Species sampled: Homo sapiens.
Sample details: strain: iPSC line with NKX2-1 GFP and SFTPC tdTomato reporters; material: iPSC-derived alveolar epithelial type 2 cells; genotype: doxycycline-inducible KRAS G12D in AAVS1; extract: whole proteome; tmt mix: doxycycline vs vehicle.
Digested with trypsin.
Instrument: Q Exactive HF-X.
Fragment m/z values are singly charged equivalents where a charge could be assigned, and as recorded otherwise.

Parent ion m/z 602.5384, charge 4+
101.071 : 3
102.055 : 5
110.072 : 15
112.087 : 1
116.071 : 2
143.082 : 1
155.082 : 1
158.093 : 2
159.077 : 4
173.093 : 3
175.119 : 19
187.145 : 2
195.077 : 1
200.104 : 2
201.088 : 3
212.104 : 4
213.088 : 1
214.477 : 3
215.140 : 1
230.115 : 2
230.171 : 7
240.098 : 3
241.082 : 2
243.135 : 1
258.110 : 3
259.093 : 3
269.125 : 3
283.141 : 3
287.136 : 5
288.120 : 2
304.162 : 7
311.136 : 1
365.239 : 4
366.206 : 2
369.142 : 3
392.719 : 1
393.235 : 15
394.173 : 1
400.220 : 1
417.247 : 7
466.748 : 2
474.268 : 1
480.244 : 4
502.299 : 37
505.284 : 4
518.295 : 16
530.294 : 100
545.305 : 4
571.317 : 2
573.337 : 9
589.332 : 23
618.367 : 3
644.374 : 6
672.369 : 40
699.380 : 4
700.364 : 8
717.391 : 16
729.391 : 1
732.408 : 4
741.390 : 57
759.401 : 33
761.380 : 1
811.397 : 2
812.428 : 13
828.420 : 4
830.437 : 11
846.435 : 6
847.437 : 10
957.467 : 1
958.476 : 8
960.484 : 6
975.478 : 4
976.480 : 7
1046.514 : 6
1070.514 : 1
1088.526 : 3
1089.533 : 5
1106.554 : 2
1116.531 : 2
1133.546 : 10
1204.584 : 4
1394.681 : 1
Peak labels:
immonium E	102.06
immonium H	110.07
immonium R-NH3	112.09
y(1)-NH3	158.09
y(1)	175.12
intact tag	230.17
y(2)-NH3	287.14
y(2)	304.16
y(3)-NH3	400.22
y(3)	417.25
y(4)	474.27
b(3)	505.28
y(5)	545.31
b(4)	618.37
y(7)	761.38
b(11)	1394.68
Ranked matches:
- (+229.16)-TSSLPNHSEPDHDTDAGLER: probable
Modified residues: a TMT 6/10/11-plex tag on the N-terminus; Monoisotopic mass: 2406.1250 Da; Precursor error: -0.2 ppm; Explained intensity: 13%; Source protein: Protein virilizer homolog (VIRMA, Q69YN4); Species: Homo sapiens